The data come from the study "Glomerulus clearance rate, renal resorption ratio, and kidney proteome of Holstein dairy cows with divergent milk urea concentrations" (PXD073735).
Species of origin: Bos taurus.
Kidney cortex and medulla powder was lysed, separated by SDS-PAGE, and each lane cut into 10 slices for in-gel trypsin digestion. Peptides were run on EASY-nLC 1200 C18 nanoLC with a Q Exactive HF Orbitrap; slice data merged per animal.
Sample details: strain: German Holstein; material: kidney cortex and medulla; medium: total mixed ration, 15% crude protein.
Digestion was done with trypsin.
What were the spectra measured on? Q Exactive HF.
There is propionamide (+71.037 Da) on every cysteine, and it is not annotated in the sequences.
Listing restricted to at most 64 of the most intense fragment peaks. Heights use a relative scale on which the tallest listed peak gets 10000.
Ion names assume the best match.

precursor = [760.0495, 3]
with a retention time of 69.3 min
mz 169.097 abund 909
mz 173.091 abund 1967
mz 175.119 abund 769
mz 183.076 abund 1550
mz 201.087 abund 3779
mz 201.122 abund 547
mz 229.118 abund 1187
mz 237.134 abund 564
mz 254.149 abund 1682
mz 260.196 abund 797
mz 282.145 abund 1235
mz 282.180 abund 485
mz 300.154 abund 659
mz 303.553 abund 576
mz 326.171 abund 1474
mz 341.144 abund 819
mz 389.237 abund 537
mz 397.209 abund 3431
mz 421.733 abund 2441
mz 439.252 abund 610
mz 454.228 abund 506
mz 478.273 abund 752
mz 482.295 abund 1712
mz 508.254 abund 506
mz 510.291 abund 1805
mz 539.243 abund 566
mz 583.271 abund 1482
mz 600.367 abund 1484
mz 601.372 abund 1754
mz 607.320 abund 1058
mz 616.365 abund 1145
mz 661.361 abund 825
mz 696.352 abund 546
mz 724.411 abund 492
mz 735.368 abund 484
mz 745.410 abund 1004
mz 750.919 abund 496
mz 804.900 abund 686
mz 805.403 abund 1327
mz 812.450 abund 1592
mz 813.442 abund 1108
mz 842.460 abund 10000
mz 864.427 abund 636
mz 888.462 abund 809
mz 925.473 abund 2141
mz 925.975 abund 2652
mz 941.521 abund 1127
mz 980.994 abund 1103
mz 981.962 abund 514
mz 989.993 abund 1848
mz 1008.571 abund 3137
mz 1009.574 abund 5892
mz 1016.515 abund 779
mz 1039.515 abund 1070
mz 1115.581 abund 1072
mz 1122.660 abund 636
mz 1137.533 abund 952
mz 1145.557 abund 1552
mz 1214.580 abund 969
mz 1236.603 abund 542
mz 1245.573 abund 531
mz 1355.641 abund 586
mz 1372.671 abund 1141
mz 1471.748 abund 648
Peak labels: 260.196 y2; 389.237 y3; 616.365 y5; 745.410 y6; 842.460 y7; 421.733 y7++; 941.521 y8; 1115.581 y9; 1372.671 y11; 1471.748 y12; 804.900 y13++; 925.473 y16++; 989.993 y17++; 1039.515 y18++; 201.087 b2; 300.154 b3; 1355.641 y11-NH3; 980.994 y17-H2O++; 183.076 b2-H2O; 282.145 b3-H2O; 539.243 b6-H2O; 888.462 b9-H2O; 1016.515 b10-H2O; 1145.557 b11-H2O; 173.091 a2; 201.122 int(VE-CO); 229.118 int(VE); 237.134 int(HV); 326.171 int(VPE); 341.144 int(PEN); 454.228 int(PENL); 478.273 int(LHVQ); 583.271 int(PENLE); 696.352 int(PENLEL); 805.403 y13++ M+1; 925.975 y16++ M+1
Shortlist: {"EAVEGALHVQECVPENLELK": "very high"}
PTMs: only the fixed ones; Elemental formula: C98H160N26O34S; Calculated mass: 2277.1311 Da; Bond coverage: 13 of 19; Protein: Lambda-crystallin homolog (CRYL1, Q8SPX7); Location: 86-105; Measured neutral mass: 2277.127 Da; Residues whose order the peaks leave open: E1-A2, G5-L7, Q10-E11, N16-L17, L19-K20
Apparently also in the isolation window: APLDIPVPDPVKEK (2+, m/z 759.43): 169.097 b2; 282.180 b3; 397.209 b4; 510.291 b5; 600.367 y5; 812.450 y7; 1008.571 y9